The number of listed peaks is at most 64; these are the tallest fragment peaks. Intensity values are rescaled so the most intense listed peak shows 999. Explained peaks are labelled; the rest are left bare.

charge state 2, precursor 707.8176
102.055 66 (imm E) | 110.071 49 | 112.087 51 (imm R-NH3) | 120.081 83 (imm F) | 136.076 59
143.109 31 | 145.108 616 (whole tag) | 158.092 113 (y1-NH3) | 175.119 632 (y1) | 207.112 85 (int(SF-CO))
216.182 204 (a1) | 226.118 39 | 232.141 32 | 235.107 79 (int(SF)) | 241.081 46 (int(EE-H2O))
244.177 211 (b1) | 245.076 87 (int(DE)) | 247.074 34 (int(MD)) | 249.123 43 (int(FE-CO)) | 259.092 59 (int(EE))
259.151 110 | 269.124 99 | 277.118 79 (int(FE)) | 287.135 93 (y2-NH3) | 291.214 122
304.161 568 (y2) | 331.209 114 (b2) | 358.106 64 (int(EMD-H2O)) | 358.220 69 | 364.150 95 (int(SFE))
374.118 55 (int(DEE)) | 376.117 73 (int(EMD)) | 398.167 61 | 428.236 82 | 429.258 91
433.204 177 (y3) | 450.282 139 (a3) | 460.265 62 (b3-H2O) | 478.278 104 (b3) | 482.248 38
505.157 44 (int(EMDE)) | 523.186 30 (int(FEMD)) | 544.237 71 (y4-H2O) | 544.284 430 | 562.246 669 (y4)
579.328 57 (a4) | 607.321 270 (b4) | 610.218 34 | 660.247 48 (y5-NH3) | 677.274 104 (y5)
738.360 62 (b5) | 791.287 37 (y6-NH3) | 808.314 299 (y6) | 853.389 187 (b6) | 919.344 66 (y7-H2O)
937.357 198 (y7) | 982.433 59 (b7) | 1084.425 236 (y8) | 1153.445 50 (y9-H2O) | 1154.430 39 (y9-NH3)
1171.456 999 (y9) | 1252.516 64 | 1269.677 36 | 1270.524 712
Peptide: (itraq4)-VSFEMDEEER
ID confidence: 0.99
Mass error: +0.2 ppm; Share of listed intensity explained: 78%; Cleavages seen: 9 of 9; Taxon: Mus musculus; Residues the ladder does not order: none

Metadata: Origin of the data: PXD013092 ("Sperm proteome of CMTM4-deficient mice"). Sampled organism(s): Mus musculus. Sample details: material: sperm; itraq mix: Cmtm4 knockout and wild type. Digest: trypsin. Instrument | Q Exactive.